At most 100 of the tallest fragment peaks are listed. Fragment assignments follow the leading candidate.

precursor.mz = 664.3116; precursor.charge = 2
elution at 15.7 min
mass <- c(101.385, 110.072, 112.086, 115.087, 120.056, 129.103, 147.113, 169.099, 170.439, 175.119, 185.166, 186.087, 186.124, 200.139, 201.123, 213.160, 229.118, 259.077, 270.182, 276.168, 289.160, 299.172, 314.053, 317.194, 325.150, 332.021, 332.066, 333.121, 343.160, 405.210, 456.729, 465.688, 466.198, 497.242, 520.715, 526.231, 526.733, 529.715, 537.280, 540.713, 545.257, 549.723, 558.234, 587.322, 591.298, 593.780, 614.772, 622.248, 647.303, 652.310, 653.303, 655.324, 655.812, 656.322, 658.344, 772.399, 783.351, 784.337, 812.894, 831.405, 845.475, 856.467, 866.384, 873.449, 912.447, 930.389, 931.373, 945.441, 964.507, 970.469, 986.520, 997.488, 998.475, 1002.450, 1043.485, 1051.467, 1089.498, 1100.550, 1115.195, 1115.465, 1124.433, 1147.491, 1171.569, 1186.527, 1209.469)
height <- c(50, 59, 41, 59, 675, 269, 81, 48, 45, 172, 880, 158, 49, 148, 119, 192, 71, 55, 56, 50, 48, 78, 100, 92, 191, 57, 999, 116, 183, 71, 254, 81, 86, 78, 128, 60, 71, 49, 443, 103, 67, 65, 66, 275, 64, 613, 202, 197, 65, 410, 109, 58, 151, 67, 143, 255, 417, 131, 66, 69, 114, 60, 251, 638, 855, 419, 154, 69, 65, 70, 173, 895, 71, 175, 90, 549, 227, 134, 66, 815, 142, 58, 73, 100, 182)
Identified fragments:
  112.086 Imm-R-NH3
  175.119 y1
  185.166 a2
  213.160 b2
  270.182 b3
  299.172 internal IGQ
  317.194 y3
  333.121 internal GQM[+15.9949]
  465.688 y8²⁺
  520.715 y9-H2O²⁺
  529.715 y9²⁺
  537.280 y5
  549.723 y10-NH3²⁺
  558.234 y10²⁺
  614.772 y11²⁺
  652.310 y6
  783.351 y7
  866.384 y8-CH4SO
  930.389 y8
  1051.467 y10-CH4SO
  1115.465 y10
Rank 1: VIGQM[+15.9949]MDGYAAR, 0.98
Molecular formula: C55H90N16O18S2
Calculated mass: 1326.6060 Da
Matched intensity: 33%
Measured neutral mass: 1326.609 Da

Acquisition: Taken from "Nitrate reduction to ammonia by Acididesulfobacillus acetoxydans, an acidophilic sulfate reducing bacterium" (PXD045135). The biological source of the sample is Acididesulfobacillus acetoxydans. Sample details: strain: DSM 29876; material: cells; medium: anoxic basal medium with glycerol and yeast extract; time: mid-exponential phase; treatment: nitrate as electron acceptor (20 mM nitrate). Digest: trypsin. The instrument was Orbitrap Exploris 480, and the fragmentation method was HCD.